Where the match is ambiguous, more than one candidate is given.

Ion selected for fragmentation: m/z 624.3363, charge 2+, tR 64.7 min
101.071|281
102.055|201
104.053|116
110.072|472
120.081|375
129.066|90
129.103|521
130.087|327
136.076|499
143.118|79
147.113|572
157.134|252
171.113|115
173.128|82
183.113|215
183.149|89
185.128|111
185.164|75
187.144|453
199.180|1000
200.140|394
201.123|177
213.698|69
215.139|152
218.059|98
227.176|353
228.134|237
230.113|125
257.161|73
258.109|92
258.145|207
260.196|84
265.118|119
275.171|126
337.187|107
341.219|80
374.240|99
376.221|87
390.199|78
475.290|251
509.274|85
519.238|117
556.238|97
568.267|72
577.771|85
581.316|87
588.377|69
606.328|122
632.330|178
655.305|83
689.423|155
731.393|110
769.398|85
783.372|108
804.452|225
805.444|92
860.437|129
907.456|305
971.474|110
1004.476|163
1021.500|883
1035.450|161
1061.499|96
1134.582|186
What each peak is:
* 199.180 = a2
* 1021.500 = y9
* 147.113 = y1
* 129.103 = y1-H2O
* 227.176 = b2
* 130.087 = y1-NH3
* 907.456 = y8
* 101.071 = imm. Q
* 475.290 = y4
* 804.452 = y7
* 1134.582 = y10
* 1004.476 = y9-NH3
* 689.423 = y6
* 374.240 = y3
* 341.219 = b3
* 588.377 = y5
Leading candidate: ILNCDTITQVK
Estimated confidence: possible, 60%
Other possibilities: ILNCDTITVQK - possible, 40%
The peaks leave doubt about the order of one residue pair.

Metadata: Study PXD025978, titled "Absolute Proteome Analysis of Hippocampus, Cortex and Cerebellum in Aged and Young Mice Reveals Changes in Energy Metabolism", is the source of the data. The biological source of the sample is Mus musculus. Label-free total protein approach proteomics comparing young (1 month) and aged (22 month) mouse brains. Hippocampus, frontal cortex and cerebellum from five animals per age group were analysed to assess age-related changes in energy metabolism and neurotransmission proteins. Sample conditions: strain: C57BL/10J; extract: SDS lysate, MED FASP LysC and trypsin digest. Digestion enzyme: trypsin. Precursors were fragmented using HCD; instrument: Q Exactive HF.